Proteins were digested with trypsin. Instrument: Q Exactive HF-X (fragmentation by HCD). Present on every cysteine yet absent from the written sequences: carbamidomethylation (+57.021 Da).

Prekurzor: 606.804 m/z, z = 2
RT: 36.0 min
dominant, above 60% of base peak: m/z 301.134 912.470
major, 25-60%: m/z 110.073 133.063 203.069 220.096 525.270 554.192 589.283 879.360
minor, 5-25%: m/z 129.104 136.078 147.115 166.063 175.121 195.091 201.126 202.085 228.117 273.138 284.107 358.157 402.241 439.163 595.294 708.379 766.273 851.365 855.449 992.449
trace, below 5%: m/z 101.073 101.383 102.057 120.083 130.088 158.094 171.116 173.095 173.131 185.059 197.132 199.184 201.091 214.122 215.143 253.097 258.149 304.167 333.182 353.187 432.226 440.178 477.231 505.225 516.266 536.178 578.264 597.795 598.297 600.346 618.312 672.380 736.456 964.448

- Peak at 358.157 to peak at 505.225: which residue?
  A difference of 147.068 is observed; it matches phenylalanine (F), residue mass 147.068.

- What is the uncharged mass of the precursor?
  By the relation M = (m/z − 1.00728) × 2, M is 1211.593 Da.

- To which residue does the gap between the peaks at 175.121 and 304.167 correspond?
  The two peaks differ by 129.046; this matches glutamate (E), residue mass 129.043.

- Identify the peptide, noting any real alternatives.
  YHGFIYQER
Conf.: firm, 99%

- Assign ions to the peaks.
  101.073 -> immonium Q, 102.057 -> immonium E, 110.073 -> immonium H, 120.083 -> immonium F, 136.078 -> immonium Y, 158.094 -> y1-NH3, 175.121 -> y1, 195.091 -> int(HG), 273.138 -> a2, 301.134 -> b2, 304.167 -> y2, 358.157 -> b3, 432.226 -> y3, 477.231 -> a4, 505.225 -> b4, 516.266 -> y8-H2O 2+, 525.270 -> y8 2+, 578.264 -> y4-NH3, 595.294 -> y4, 597.795 -> p-H2O 2+, 618.312 -> b5, 708.379 -> y5, 855.449 -> y6, 912.470 -> y7
Probable co-eluting peptide: DGEHDPDLISN, charge 2, m/z 606.27; its peaks: 133.063 -> y1, 220.096 -> y2, 333.182 -> y3, 439.163 -> b4, 554.192 -> b5, 766.273 -> b7, 879.360 -> b8, 992.449 -> b9